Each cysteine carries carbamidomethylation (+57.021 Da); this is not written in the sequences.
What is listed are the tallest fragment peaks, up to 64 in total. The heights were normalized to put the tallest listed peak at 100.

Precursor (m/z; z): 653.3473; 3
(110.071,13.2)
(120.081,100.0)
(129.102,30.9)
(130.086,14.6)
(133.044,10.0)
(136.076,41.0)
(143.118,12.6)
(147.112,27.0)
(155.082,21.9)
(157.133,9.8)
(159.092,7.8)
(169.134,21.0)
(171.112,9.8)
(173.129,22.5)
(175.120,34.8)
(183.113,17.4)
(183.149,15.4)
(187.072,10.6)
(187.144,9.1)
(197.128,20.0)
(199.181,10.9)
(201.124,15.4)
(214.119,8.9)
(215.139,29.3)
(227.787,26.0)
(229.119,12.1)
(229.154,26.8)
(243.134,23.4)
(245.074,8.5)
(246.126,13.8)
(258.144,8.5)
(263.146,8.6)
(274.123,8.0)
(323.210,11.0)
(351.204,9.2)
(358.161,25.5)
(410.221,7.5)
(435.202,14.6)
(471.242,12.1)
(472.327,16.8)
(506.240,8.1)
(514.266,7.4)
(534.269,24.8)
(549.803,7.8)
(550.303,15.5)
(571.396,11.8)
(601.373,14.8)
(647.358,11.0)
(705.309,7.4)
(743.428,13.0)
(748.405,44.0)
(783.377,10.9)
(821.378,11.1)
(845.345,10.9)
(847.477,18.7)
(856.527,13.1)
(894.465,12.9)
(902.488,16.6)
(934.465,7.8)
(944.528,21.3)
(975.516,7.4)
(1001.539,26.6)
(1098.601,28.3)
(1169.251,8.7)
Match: ELLEDLFPGPVTLVMER, firm
Theoretical neutral mass: 1957.0231 Da
Precursor mass error: -1.5 ppm
Explained intensity: 38%
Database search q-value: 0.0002
Taxon: Mus musculus
Precursor neutral mass: 1957.020 Da
Residues the ladder does not order: E1-L2, L3-F7, M15-E16
Fragment assignments: imm F 120.081 | y6+ 748.405 | y1+ 175.120 | a2+ 215.139 | y10+ 1098.601 | y9+ 1001.539 | int LED 358.161 | y4+ 534.269 | b2+ 243.134 | y8+ 944.528 | y7+ 847.477 | y3+ 435.202 | y5+ 647.358 | int PGPV 351.204 | y10++ 549.803

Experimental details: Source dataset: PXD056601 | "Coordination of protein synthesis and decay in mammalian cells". Sample source (organism): Mus musculus. Enzyme: trypsin. Instrument and fragmentation method: Orbitrap Exploris 480, HCD.